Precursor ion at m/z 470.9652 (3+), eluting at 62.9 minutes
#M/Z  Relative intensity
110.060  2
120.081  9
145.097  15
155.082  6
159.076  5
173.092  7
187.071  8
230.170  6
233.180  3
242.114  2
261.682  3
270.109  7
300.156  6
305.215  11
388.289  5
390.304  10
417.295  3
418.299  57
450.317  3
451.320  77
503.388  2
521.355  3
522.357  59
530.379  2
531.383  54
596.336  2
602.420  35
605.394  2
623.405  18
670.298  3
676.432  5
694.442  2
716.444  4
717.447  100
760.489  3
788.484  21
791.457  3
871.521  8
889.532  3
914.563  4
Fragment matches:
145.097 → AT-CO internal
155.082 → AT-H2O internal
159.076 → AD-CO internal
173.092 → AT internal
187.071 → AD internal
261.682 → y2++
300.156 → LAD internal
305.215 → tag ion
390.304 → a1+
418.299 → b1+
451.320 → y1+
503.388 → a2+
522.357 → y2+
531.383 → b2+
602.420 → b3+
605.394 → y3-H2O+
623.405 → y3+
676.432 → y4-H2O+
694.442 → y4+
717.447 → b4+
760.489 → a5+
788.484 → b5+
791.457 → y5-H2O+
871.521 → b6-H2O+
889.532 → b6+
Peptide candidates:
1. (tmtpro)-ILADATAK(tmtpro), probability 99%
Modifications: a TMTpro tag on the N-terminus and a TMTpro tag on K8
Elemental formula: C51[13C]14H113N11[15N]4O18
Calculated monoisotopic mass: 1409.8739 Da
Matched intensity: 90%
Cleavages seen: 7 of 7
Observed mass: 1409.874 Da

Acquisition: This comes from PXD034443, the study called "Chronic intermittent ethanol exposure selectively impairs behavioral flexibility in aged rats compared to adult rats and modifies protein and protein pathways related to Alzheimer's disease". The sample analysed here came from Rattus norvegicus. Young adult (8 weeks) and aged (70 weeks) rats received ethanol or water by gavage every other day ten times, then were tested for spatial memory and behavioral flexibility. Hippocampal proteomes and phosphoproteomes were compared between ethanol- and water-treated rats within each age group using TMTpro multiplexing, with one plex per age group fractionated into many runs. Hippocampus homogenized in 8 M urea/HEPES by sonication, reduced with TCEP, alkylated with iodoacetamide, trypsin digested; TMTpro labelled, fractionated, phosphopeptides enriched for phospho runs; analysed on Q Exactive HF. Sample details: material: hippocampus; time: young adult (8 weeks old at start); tmt mix: ethanol gavage and water gavage rats; fraction: 11. Cleaved with trypsin. Mass spectrometer: Q Exactive HF.